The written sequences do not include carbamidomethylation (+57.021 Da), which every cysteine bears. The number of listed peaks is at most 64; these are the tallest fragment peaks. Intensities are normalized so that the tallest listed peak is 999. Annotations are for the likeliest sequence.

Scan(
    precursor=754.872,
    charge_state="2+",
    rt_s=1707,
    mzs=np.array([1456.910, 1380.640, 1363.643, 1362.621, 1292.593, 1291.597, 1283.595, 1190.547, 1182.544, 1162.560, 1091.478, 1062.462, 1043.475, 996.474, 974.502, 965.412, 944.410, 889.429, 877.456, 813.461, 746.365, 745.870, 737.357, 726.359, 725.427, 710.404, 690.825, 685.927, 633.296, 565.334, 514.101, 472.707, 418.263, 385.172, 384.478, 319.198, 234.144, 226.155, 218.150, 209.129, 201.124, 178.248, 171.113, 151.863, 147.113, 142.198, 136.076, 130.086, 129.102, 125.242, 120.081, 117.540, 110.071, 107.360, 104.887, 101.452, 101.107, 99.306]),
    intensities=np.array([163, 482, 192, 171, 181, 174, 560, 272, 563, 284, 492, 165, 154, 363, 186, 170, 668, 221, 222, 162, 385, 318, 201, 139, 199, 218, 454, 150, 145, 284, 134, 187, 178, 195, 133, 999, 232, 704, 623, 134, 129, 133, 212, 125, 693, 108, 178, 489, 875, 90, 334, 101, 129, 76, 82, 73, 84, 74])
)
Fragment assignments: 147.113: y(1) +K, 218.150: y(2) +A, 319.198: y(3) +T, 418.263: y(4) +V, 565.334: y(5) +F, 996.474: y(8) +NW(+15.99)D, 1182.544: y(10) +GE, 1283.595: y(11) +T, 1380.640: y(12) +P, 690.825: y(12)++, 226.155: b(2) +KP, 944.410: b(8), 472.707: b(8)++, 1091.478: b(9) +F, 1190.547: b(10) +V, 1291.597: b(11) +T, 1362.621: b(12) +A, 129.102: y(1)-H2O, 130.086: y(1)-NH3, 201.124: y(2)-NH3, 633.296: y(11)-H2O++, 209.129: b(2)-NH3, 101.107: a(1), 1162.560: a(10), 745.870: precursor-H2O++, 746.365: precursor-NH3++, 385.172: PTGE internal, 120.081: Imm-F, 1292.593: b(11) 13C
Rank 1: KPTGENW(+15.99)DFVTAK
Certainty: fair

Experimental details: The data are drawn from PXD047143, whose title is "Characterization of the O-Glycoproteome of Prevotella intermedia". Sample source (organism): Prevotella intermedia ATCC 25611 = DSM 20706. Conditions of this sample: strain: ATCC 25611. The protease here was trypsin. What were the spectra measured on? Orbitrap Fusion Lumos.